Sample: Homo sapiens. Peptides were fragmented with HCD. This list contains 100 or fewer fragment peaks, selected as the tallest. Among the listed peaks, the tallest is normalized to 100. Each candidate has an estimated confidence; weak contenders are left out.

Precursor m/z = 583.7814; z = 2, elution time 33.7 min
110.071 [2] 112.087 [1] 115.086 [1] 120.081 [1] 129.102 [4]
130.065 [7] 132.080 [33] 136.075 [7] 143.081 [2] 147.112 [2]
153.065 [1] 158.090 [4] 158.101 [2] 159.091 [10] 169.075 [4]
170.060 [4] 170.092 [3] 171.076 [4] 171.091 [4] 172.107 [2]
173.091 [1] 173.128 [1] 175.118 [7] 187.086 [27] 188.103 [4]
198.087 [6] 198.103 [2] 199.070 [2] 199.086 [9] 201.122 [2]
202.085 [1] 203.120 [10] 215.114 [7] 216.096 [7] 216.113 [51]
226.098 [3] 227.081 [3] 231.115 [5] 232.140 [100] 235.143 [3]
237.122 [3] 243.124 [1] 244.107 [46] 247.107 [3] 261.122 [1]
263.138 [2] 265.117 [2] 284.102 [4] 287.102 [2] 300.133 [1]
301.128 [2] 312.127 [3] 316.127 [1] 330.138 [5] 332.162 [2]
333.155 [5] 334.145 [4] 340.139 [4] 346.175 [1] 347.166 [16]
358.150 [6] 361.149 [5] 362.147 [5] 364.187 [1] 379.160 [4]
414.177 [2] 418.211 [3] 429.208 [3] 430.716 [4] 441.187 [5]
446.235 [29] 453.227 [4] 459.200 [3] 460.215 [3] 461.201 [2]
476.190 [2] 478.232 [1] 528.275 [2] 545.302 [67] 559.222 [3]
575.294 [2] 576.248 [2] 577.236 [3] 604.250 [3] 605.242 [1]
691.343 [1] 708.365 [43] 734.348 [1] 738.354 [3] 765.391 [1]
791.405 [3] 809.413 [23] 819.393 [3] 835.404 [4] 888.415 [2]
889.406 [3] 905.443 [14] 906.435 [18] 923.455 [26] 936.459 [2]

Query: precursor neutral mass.
That works out to 1165.548 Da: (m/z − 1.00728) × 2.

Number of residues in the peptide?
It contains 10 residues.

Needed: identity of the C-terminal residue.
R (arginine).

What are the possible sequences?
GWNTYVVDGR
P(correct): 0.99

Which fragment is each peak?
y2 = 232.140, y5 = 545.302, a2 = 216.113, b2 = 244.107, y6 = 708.365, y4 = 446.235, y8 = 923.455, y7 = 809.413, y8-NH3 = 906.435, y3 = 347.166, y8-H2O = 905.443, Imm-W = 159.091, Imm-Y = 136.075, y1 = 175.118, y2-NH3 = 215.114, int(NT) = 216.096, int(NT-H2O) = 198.087, b3 = 358.150, b4-H2O = 441.187, int(NTY-H2O) = 361.149, y3-NH3 = 330.138, int(NT-CO) = 188.103, y8-H2O^2 = 453.227, y1-NH3 = 158.090, b3-H2O = 340.139, int(NTY) = 379.160, b2-H2O = 226.098, y7-H2O = 791.405, b4 = 459.200, y4-NH3 = 429.208, b5-H2O = 604.250, int(YV-CO) = 235.143, int(TY-H2O) = 247.107, int(TY-CO) = 237.122, int(WN) = 301.128, int(TY) = 265.117, int(YV) = 263.138, y5-NH3 = 528.275, y6-NH3 = 691.343, Imm-R-NH3 = 112.087, y6-NH3^2 = 346.175, int(TYV) = 364.187

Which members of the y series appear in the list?
y1, y2, y3, y4, y5, y6, y7 and y8.